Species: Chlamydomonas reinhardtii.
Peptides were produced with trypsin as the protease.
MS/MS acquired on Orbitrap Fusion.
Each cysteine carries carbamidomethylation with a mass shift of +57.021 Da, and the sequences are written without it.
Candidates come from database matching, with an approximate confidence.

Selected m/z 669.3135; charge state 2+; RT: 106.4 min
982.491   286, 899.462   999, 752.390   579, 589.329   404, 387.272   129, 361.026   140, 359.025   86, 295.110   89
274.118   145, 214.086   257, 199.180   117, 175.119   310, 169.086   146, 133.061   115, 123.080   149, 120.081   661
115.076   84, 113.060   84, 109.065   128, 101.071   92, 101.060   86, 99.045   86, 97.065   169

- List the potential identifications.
    GSFM[Oxidation]FYSDLVR [near certain, 99%]

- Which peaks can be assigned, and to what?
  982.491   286 unknown, 899.462   999 y7, 752.390   579 y6, 589.329   404 y5, 387.272   129 y3, 361.026   140 unknown, 359.025   86 unknown, 295.110   89 int(FM[Oxidation])
274.118   145 b3-H2O, 214.086   257 unknown, 199.180   117 unknown, 175.119   310 y1, 169.086   146 unknown, 133.061   115 unknown, 123.080   149 unknown, 120.081   661 Imm-F
115.076   84 unknown, 113.060   84 unknown, 109.065   128 unknown, 101.071   92 unknown, 101.060   86 unknown, 99.045   86 unknown, 97.065   169 unknown